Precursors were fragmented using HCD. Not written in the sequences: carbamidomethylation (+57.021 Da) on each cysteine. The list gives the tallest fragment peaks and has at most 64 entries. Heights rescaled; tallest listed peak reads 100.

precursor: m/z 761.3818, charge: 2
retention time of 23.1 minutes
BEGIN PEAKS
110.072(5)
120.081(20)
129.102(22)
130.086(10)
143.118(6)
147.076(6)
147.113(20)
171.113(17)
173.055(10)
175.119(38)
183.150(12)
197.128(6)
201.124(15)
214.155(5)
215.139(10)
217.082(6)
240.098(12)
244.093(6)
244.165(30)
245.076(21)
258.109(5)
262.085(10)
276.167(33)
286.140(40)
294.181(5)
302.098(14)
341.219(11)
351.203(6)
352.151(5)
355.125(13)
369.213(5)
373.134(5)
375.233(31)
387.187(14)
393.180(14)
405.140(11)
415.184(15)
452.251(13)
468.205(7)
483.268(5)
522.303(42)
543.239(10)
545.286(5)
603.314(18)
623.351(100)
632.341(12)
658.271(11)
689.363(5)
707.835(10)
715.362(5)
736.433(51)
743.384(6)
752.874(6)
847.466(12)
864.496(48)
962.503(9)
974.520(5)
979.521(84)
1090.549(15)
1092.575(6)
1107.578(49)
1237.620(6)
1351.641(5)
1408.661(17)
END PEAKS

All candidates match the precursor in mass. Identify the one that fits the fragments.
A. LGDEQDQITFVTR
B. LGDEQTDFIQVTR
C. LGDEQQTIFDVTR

Best fit: A

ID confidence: secure, 99%
Peak labels: 175.119 (y1 +R), 276.167 (y2 +T), 375.233 (y3 +V), 522.303 (y4 +F), 623.351 (y5 +T), 736.433 (y6 +I), 864.496 (y7 +Q), 979.521 (y8 +D), 1107.578 (y9 +Q), 1351.641 (y11 +DE), 1408.661 (y12 +G), 171.113 (b2 +LG), 286.140 (b3 +D), 415.184 (b4 +E), 543.239 (b5 +Q), 658.271 (b6 +D), 847.466 (y7-NH3), 962.503 (y8-NH3), 1090.549 (y9-NH3), 545.286 (y9-H2O^2), 143.118 (a2), 387.187 (a4), 752.874 (prec-NH3^2), 173.055 (int. GD), 197.128 (int. IT-H2O), 201.124 (int. VT), 215.139 (int. IT), 217.082 (int. DE-CO), 240.098 (int. EQ-H2O), 244.093 (int. QD), 245.076 (int. DE), 258.109 (int. EQ), 302.098 (int. GDE), 355.125 (int. DEQ-H2O), 373.134 (int. DEQ), 120.081 (immonium F)